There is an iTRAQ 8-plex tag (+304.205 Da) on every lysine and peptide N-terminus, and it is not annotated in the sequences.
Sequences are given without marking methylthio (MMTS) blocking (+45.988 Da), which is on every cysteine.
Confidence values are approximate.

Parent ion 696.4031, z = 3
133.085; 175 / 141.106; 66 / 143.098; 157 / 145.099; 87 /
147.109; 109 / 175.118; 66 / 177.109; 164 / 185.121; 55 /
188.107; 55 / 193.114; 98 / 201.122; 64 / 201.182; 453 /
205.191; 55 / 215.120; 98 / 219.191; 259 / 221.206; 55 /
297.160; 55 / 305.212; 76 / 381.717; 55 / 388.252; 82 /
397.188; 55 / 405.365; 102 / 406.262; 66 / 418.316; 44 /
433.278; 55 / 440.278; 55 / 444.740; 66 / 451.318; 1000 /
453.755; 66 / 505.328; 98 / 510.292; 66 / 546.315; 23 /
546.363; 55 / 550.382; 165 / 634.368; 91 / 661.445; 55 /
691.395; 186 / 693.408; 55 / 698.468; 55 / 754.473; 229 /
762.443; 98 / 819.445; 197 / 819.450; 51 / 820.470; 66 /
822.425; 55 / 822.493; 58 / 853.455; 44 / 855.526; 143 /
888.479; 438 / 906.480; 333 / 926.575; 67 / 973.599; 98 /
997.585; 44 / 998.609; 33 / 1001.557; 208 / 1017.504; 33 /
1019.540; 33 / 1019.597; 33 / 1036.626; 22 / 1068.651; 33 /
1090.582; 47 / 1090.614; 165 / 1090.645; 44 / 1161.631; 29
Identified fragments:
  451.318 y1
  888.479 b7-H2O
  906.480 b7
  754.473 y4
  1001.557 b8-H2O
  691.395 b4
  1090.614 b9
  550.382 y2
  855.526 y5
  505.328 b2
  762.443 b5
  634.368 b3
  305.212 cleaved tag
  926.575 y6
  406.262 b1
  201.122 internal SI
  819.450 b6
  997.585 y7
  1068.651 y8
  1161.631 b10
Match: TVEGAGSIAAATGFVK
ID confidence: 0.99
Mods: only the fixed ones
Calculated mass: 2086.1884 Da
Backbone bonds with an ion: 14 of 15
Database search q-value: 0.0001
Organism: Homo sapiens
Observed mass: 2086.187 Da

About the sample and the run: Sample origin: Homo sapiens. Recorded for this sample: strain: Calu-3; material: cells. For digestion, trypsin was used. Acquisition instrument: TripleTOF 5600.